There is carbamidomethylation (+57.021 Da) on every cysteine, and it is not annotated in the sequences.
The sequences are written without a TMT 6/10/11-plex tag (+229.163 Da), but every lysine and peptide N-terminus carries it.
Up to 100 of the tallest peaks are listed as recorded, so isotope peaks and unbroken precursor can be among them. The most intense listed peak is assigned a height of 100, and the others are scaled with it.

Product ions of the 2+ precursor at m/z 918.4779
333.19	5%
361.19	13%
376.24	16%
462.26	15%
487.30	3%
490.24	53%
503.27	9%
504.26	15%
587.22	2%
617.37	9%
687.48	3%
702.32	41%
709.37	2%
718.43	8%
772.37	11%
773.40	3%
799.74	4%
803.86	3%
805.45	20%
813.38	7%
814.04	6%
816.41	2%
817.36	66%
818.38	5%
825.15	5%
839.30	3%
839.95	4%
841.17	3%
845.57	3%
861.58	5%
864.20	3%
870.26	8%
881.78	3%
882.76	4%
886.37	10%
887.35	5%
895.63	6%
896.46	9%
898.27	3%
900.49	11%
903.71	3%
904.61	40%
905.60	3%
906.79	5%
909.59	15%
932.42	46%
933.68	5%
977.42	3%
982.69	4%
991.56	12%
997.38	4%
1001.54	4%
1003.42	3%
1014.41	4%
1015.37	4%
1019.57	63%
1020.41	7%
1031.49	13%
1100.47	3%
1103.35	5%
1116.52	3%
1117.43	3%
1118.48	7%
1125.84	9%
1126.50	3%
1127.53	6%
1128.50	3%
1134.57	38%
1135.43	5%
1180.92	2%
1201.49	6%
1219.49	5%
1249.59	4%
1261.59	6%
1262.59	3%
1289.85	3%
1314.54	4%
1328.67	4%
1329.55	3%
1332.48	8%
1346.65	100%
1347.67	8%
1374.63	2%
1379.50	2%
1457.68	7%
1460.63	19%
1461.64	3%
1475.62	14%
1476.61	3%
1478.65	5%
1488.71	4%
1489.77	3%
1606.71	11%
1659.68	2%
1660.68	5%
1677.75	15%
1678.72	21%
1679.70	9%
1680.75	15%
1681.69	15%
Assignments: 376.24 = y1 +K, 504.26 = y2 +Q, 617.37 = y3 +L, 718.43 = y4 +T, 805.45 = y5 +S, 904.61 = y6 +V, 1019.57 = y7 +D, 1134.57 = y8 +D, 1249.59 = y9 +D, 1346.65 = y10 +P, 1475.62 = y11 +E, 361.19 = b1 +M, 490.24 = b2 +E, 587.22 = b3 +P, 702.32 = b4 +D, 817.36 = b5 +D, 932.42 = b6 +D, 1031.49 = b7 +V, 1118.48 = b8 +S, 1219.49 = b9 +T, 1460.63 = b11 +LQ, 487.30 = y2-NH3, 1001.54 = y7-H2O, 1116.52 = y8-H2O, 1328.67 = y10-H2O, 1457.68 = y11-H2O, 1100.47 = b8-H2O, 1201.49 = b9-H2O, 1314.54 = b10-H2O, 333.19 = a1, 462.26 = a2, 1003.42 = a7, 909.59 = precursor-H2O 2+, 818.38 = b5 iso1, 905.60 = y6 iso1, 1020.41 = y7 iso1, 1135.43 = y8 iso1, 1347.67 = y10 iso1, 1461.64 = b11 iso1, 1476.61 = y11 iso1
Candidate: MEPDDDVSTLQK 99%
PTMs: only the fixed ones
Formula: C72[13C]8H132N16[15N]2O28S
Calculated monoisotopic mass: 1834.9388 Da
Error: +1.3 ppm
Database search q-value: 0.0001
Source protein: Mitogen-activated protein kinase kinase kinase kinase 1 (MAP4K1, Q92918)
Residues: 50-61
Species: Homo sapiens
Observed mass: 1834.941 Da

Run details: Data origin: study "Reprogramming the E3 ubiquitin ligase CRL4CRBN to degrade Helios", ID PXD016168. The sample material stems from Homo sapiens. Recorded for this sample: run type: fraction series; strain: Jurkat; material: cells; health: T-cell acute lymphoblastic leukemia cell line; time: 4 hours; tmt channels: vehicle (DMSO) x3, ALV1 1 µM, ALV2 1 µM; fraction: 6. The proteins had been digested by trypsin. Which instrument and fragmentation? Orbitrap Fusion Lumos and CID. Fragment m/z values are accurate only to about 0.5.